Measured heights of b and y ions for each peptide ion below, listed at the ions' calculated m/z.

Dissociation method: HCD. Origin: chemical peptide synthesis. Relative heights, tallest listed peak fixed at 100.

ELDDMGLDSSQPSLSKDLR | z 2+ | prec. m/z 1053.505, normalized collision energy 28
<peaks>
1818.806 ; intensité 3 "b17"
1502.781 ; intensité 13 "y14"
1445.759 ; intensité 3 "y13"
1332.675 ; intensité 37 "y12"
1217.648 ; intensité 43 "y11"
1191.483 ; intensité 7 "b11"
1130.616 ; intensité 19 "y10"
1043.584 ; intensité 16 "y9"
988.983 ; intensité 10 "y18++"
976.393 ; intensité 6 "b9"
932.441 ; intensité 18 "y17++"
915.526 ; intensité 100 "y8"
889.361 ; intensité 16 "b8"
874.928 ; intensité 38 "y16++"
818.473 ; intensité 3 "y7"
817.414 ; intensité 49 "y15++"
774.334 ; intensité 13 "b7"
751.894 ; intensité 16 "y14++"
731.441 ; intensité 3 "y6"
723.383 ; intensité 3 "y13++"
661.250 ; intensité 10 "b6"
618.357 ; intensité 22 "y5"
609.328 ; intensité 4 "y11++"
604.228 ; intensité 4 "b5"
531.325 ; intensité 7 "y4"
473.188 ; intensité 12 "b4"
403.230 ; intensité 12 "y3"
288.203 ; intensité 75 "y2"
243.134 ; intensité 3 "b2"
175.119 ; intensité 10 "y1"
</peaks>

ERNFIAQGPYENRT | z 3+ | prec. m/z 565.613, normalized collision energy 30
<peaks>
1035.485 ; intensité 3 "y9"
964.448 ; intensité 26 "y8"
916.464 ; intensité 35 "b8"
859.442 ; intensité 39 "b7"
836.390 ; intensité 100 "y7"
788.387 ; intensité 5 "b13++"
779.368 ; intensité 69 "y6"
731.383 ; intensité 65 "b6"
682.315 ; intensité 59 "y5"
660.346 ; intensité 49 "b5"
574.788 ; intensité 2 "y10++"
547.262 ; intensité 32 "b4"
519.252 ; intensité 48 "y4"
507.262 ; intensité 2 "b9++"
482.728 ; intensité 2 "y8++"
458.735 ; intensité 7 "b8++"
430.225 ; intensité 6 "b7++"
418.698 ; intensité 23 "y7++"
400.194 ; intensité 3 "b3"
390.188 ; intensité 74 "y6++"
366.195 ; intensité 10 "b6++"
341.661 ; intensité 3 "y5++"
330.677 ; intensité 11 "b5++"
276.167 ; intensité 5 "y2"
274.135 ; intensité 9 "b4++"
120.066 ; intensité 8 "y1"
</peaks>

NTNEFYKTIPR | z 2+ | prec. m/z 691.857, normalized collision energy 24
<peaks>
1167.616 ; intensité 37 "y9"
1111.542 ; intensité 30 "b9"
1053.573 ; intensité 34 "y8"
998.458 ; intensité 19 "b8"
924.530 ; intensité 79 "y7"
897.410 ; intensité 10 "b7"
777.462 ; intensité 74 "y6"
769.315 ; intensité 19 "b6"
634.835 ; intensité 74 "y10++"
614.398 ; intensité 50 "y5"
606.252 ; intensité 26 "b5"
584.311 ; intensité 100 "y9++"
527.290 ; intensité 4 "y8++"
486.303 ; intensité 70 "y4"
459.183 ; intensité 51 "b4"
385.256 ; intensité 33 "y3"
330.141 ; intensité 9 "b3"
272.172 ; intensité 93 "y2"
216.098 ; intensité 48 "b2"
175.119 ; intensité 10 "y1"
</peaks>

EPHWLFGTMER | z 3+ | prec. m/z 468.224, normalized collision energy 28
<peaks>
867.415 ; intensité 2 "b7"
810.393 ; intensité 2 "b6"
740.340 ; intensité 18 "y6"
663.325 ; intensité 12 "b5"
593.271 ; intensité 100 "y5"
550.241 ; intensité 6 "b4"
536.250 ; intensité 25 "y4"
435.202 ; intensité 43 "y3"
370.673 ; intensité 3 "y6++"
364.162 ; intensité 4 "b3"
304.162 ; intensité 19 "y2"
268.628 ; intensité 7 "y4++"
218.105 ; intensité 3 "y3++"
175.119 ; intensité 11 "y1"
</peaks>

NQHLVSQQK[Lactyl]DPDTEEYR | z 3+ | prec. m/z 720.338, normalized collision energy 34
<peaks>
1250.612 ; intensité 5 "b10"
1224.538 ; intensité 11 "y9"
1024.422 ; intensité 23 "y8"
935.469 ; intensité 12 "b8"
911.416 ; intensité 10 "b15++"
909.395 ; intensité 100 "y7"
812.342 ; intensité 15 "y6"
807.411 ; intensité 7 "b7"
697.315 ; intensité 32 "y5"
679.352 ; intensité 3 "b6"
596.267 ; intensité 8 "y4"
592.320 ; intensité 26 "b5"
568.296 ; intensité 2 "b9++"
493.252 ; intensité 24 "b4"
467.225 ; intensité 5 "y3"
455.201 ; intensité 13 "y7++"
380.168 ; intensité 19 "b3"
338.182 ; intensité 16 "y2"
243.109 ; intensité 4 "b2"
175.119 ; intensité 18 "y1"
</peaks>

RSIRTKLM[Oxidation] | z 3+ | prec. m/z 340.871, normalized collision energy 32
<peaks>
614.373 ; intensité 4 "b5"
508.280 ; intensité 3 "y4"
432.752 ; intensité 4 "y7++"
428.280 ; intensité 13 "b7++"
371.738 ; intensité 100 "b6++"
357.224 ; intensité 10 "b3"
307.690 ; intensité 17 "b5++"
279.137 ; intensité 6 "y2"
257.166 ; intensité 20 "b4++"
244.140 ; intensité 8 "b2"
166.053 ; intensité 26 "y1"
</peaks>

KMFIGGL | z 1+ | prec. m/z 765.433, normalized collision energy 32
<peaks>
634.338 ; intensité 25 "b6"
577.317 ; intensité 34 "b5"
520.295 ; intensité 100 "b4"
506.297 ; intensité 24 "y5"
407.211 ; intensité 76 "b3"
359.229 ; intensité 24 "y4"
260.143 ; intensité 22 "b2"
246.145 ; intensité 24 "y3"
189.123 ; intensité 9 "y2"
132.102 ; intensité 10 "y1"
</peaks>

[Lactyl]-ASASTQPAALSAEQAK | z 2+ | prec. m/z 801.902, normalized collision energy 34
<peaks>
1214.638 ; intensité 16 "y12"
1113.590 ; intensité 11 "y11"
985.531 ; intensité 100 "y10"
888.479 ; intensité 5 "y9"
493.269 ; intensité 15 "y10++"
444.743 ; intensité 1 "y9++"
302.135 ; intensité 3 "b3"
231.098 ; intensité 2 "b2"
218.150 ; intensité 1 "y2"
147.113 ; intensité 2 "y1"
</peaks>

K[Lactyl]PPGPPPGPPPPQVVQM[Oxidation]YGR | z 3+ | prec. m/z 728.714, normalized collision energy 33
<peaks>
1538.778 ; intensité 1 "y14"
1441.726 ; intensité 1 "y13"
1415.768 ; intensité 1 "b14"
1384.704 ; intensité 1 "y12"
1316.700 ; intensité 2 "b13"
1287.651 ; intensité 15 "y11"
1190.599 ; intensité 24 "y10"
1093.546 ; intensité 26 "y9"
1091.588 ; intensité 1 "b11"
996.493 ; intensité 4 "y8"
994.536 ; intensité 4 "b10"
943.983 ; intensité 1 "y18++"
897.483 ; intensité 11 "b9"
868.435 ; intensité 7 "y7"
866.946 ; intensité 2 "y16++"
818.419 ; intensité 2 "y15++"
800.430 ; intensité 100 "b8"
769.366 ; intensité 8 "y6"
743.409 ; intensité 1 "b7"
708.388 ; intensité 1 "b14++"
692.856 ; intensité 8 "y12++"
670.298 ; intensité 5 "y5"
658.854 ; intensité 1 "b13++"
646.356 ; intensité 4 "b6"
644.329 ; intensité 15 "y11++"
595.803 ; intensité 19 "y10++"
549.303 ; intensité 13 "b5"
547.277 ; intensité 6 "y9++"
546.298 ; intensité 1 "b11++"
542.239 ; intensité 2 "y4"
497.771 ; intensité 2 "b10++"
452.250 ; intensité 9 "b4"
449.245 ; intensité 15 "b9++"
400.719 ; intensité 13 "b8++"
395.229 ; intensité 1 "b3"
395.204 ; intensité 2 "y3"
372.208 ; intensité 3 "b7++"
335.652 ; intensité 1 "y5++"
323.682 ; intensité 13 "b6++"
298.176 ; intensité 3 "b2"
275.155 ; intensité 6 "b5++"
232.140 ; intensité 2 "y2"
175.119 ; intensité 3 "y1"
</peaks>

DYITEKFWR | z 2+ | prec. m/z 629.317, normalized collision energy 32
<peaks>
979.536 ; intensité 31 "y7"
897.435 ; intensité 2 "b7"
866.452 ; intensité 100 "y6"
765.404 ; intensité 29 "y5"
636.362 ; intensité 28 "y4"
571.803 ; intensité 11 "y8++"
508.267 ; intensité 19 "y3"
493.229 ; intensité 5 "b4"
490.272 ; intensité 26 "y7++"
433.730 ; intensité 21 "y6++"
392.182 ; intensité 8 "b3"
383.206 ; intensité 2 "y5++"
361.198 ; intensité 8 "y2"
318.684 ; intensité 2 "y4++"
279.098 ; intensité 53 "b2"
175.119 ; intensité 8 "y1"
</peaks>